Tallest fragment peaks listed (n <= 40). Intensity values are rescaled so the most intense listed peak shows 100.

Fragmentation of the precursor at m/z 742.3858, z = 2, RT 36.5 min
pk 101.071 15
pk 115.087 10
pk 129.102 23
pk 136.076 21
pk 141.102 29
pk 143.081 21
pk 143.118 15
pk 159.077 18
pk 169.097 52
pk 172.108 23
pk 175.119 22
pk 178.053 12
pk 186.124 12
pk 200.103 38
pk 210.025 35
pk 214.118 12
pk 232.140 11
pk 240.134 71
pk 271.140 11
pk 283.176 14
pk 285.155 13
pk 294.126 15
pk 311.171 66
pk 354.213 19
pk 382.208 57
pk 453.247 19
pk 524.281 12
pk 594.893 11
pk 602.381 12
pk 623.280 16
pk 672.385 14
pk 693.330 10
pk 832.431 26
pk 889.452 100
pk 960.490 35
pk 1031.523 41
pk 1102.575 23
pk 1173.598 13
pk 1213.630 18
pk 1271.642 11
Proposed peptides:
* AAAPAAAAPVFAAGD[Carbamidomethyl]R (prob. 0.70)
Neutral mass: 1482.757 Da
Peak labels:
889.452 → y(8)
240.134 → internal-AAP
311.171 → b(4)
382.208 → b(5)
169.097 → internal-AP
1031.523 → y(10)
200.103 → internal-AAG
960.490 → y(9)
141.102 → internal-AP-CO
1102.575 → y(11)
175.119 → y(1)
143.081 → b(2)
453.247 → b(6)
354.213 → a(5)
283.176 → a(4)
285.155 → internal-AAAA
1173.598 → y(12)
524.281 → b(7)
214.118 → b(3)
186.124 → a(3)
115.087 → a(2)
693.330 → y(6)

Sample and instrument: Proteins were digested with trypsin. Acquired on Q Exactive.